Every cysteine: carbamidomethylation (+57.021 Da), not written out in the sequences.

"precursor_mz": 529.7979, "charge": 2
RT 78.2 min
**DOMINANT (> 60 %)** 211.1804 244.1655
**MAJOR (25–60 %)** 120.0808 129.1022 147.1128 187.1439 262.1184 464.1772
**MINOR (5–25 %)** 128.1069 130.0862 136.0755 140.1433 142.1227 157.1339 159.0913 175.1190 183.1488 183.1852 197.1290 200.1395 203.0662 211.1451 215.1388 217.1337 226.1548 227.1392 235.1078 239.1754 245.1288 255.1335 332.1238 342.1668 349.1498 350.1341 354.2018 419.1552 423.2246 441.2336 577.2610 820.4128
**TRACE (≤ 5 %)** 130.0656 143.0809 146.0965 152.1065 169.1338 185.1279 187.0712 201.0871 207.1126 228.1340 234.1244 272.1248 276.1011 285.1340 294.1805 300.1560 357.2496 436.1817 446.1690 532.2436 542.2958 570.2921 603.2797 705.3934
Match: [+26.0157]-VLDSFNIPK [strong, 90%]
Modified residues: an acetaldehyde adduct on the N-terminus; Precursor error: +0.4 ppm; Source protein: Nitroreductase family protein (TDE_0708, Q73PT8); Position in protein: 133-141; Taxon: Treponema denticola
Labelled peaks:
y1 +K 147.1128
y2 +P 244.1655
y3 +I 357.2496
y6 +SFN 705.3934
y7 +D 820.4128
b2 +[+26.0157]-VL 239.1754
b3 +D 354.2018
b4 +S 441.2336
y1-H2O 129.1022
y1-NH3 130.0862
y2-H2O 226.1548
y2-NH3 227.1392
b4-H2O 423.2246
b5-H2O 570.2921
a2 211.1804
int(IP-CO) 183.1488
int(NI-CO) 200.1395
int(DS) 203.0662
int(SF-CO) 207.1126
int(IP) 211.1451
int(NI) 228.1340
int(FN-CO) 234.1244
int(SF) 235.1078
int(FN) 262.1184
int(DSF-H2O) 332.1238
int(SFN) 349.1498
int(DSF) 350.1341
int(DSFN) 464.1772
imm. F 120.0808

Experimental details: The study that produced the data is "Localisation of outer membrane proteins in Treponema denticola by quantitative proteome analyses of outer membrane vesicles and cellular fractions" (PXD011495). Organism: Treponema denticola ATCC 35405. Conditions of this sample: strain: ATCC 35405. Enzyme: trypsin. Measurements were performed with Q Exactive as the instrument.